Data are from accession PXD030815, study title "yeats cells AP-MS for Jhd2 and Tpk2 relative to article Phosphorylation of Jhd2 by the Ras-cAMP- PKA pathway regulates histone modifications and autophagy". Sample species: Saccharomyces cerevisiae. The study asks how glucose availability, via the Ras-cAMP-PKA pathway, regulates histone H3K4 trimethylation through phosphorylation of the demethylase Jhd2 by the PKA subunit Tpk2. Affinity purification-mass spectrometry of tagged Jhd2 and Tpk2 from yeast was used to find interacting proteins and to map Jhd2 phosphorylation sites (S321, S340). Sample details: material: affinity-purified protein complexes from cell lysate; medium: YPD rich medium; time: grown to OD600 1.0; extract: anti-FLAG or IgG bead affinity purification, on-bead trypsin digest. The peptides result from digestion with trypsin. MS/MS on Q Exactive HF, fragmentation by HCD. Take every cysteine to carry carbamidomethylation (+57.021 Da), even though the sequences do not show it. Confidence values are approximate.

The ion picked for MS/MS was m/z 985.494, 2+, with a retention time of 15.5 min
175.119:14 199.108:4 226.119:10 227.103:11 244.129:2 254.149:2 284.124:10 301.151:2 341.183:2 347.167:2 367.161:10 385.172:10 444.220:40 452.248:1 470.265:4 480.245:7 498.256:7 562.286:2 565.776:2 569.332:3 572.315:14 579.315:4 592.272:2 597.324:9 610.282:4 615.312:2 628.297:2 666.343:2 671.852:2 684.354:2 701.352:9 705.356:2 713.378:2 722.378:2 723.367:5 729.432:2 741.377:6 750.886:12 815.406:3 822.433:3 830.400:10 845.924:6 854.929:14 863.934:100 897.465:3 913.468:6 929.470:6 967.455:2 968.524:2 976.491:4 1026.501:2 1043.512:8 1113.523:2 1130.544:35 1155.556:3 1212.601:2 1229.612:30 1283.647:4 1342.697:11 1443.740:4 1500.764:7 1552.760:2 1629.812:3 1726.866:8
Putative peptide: GSVPEGTIVSNVEEKPGDR (secure, 99%)
Formula: C82H136N24O32; Calculated monoisotopic mass: 1968.9752 Da; Bonds covered: 16 of 18; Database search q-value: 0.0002; Protein: Large ribosomal subunit protein uL2B (RPL2B, P0CX46); Position in protein: 105-123; Protein's organism: Saccharomyces cerevisiae; Precursor neutral mass: 1968.973 Da; Peptide ends: one end was not made by the enzyme; Order taken from the database: G1-S2, G17-D18
Ion assignments:
175.119,y(1)+
347.167,y(3)+
444.220,y(4)+
572.315,y(5)+
701.352,y(6)+
830.400,y(7)+
929.470,y(8)+
1043.512,y(9)+
1130.544,y(10)+
565.776,y(10)++
1229.612,y(11)+
615.312,y(11)++
1342.697,y(12)+
671.852,y(12)++
1443.740,y(13)+
722.378,y(13)++
1500.764,y(14)+
750.886,y(14)++
1629.812,y(15)+
815.406,y(15)++
1726.866,y(16)+
863.934,y(16)++
913.468,y(17)++
244.129,b(3)+
341.183,b(4)+
628.297,b(7)+
741.377,b(8)+
1113.523,y(10)-NH3+
854.929,y(16)-H2O++
226.119,b(3)-H2O+
610.282,b(7)-H2O+
723.367,b(8)-H2O+
822.433,b(9)-H2O+
713.378,a(8)+
976.491,precursor-H2O++
199.108,int(PE-CO)
227.103,int(PE)
284.124,int(PEG)
301.151,int(VSN)
385.172,int(PEGT)
498.256,int(PEGTI)
597.324,int(PEGTIV)